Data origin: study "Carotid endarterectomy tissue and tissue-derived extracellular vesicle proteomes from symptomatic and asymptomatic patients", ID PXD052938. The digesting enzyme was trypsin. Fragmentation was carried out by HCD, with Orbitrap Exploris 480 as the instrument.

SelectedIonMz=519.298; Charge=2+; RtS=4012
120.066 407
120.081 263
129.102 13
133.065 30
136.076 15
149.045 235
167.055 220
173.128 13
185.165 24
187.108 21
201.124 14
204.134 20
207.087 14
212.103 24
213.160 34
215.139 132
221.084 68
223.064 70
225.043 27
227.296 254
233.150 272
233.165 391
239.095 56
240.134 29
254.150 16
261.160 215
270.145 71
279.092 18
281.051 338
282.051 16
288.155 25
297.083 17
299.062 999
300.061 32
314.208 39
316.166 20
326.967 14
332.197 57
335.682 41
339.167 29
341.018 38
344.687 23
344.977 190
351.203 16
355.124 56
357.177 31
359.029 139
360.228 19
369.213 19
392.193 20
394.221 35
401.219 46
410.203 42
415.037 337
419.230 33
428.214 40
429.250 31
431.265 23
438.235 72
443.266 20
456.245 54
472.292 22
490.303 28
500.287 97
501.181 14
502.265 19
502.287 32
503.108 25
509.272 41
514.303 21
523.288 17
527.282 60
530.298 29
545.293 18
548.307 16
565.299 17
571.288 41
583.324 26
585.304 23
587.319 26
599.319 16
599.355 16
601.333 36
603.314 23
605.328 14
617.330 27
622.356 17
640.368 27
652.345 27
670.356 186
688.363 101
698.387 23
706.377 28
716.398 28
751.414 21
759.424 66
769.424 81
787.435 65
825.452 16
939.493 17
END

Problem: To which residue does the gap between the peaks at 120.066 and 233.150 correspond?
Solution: They sit 113.084 apart, and that matches leucine or isoleucine (L/I) (residue mass 113.084).

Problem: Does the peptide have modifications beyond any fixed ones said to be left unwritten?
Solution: No modification to report.

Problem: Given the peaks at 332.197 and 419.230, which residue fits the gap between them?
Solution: The gap comes to 87.033. The residue that fits is serine (S), residue mass 87.032.

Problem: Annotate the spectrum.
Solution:
y(1): 120.07
imm. F: 120.08
y(2)-H2O: 215.14
y(2): 233.15
a(2): 233.17
b(2): 261.16
internal VST-H2O: 270.15
internal VST: 288.16
y(3)-H2O: 314.21
b(3): 332.20
b(4)-H2O: 401.22
b(4): 419.23
b(5)-H2O: 500.29
y(5)-H2O: 502.29
b(6)-H2O: 587.32
b(6): 605.33
b(7)-H2O: 688.36
b(7): 706.38
y(8)-H2O: 759.42
b(8)-H2O: 787.44

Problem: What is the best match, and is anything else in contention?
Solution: FLASVSTVLT
Confidence: 99%
Could also be: -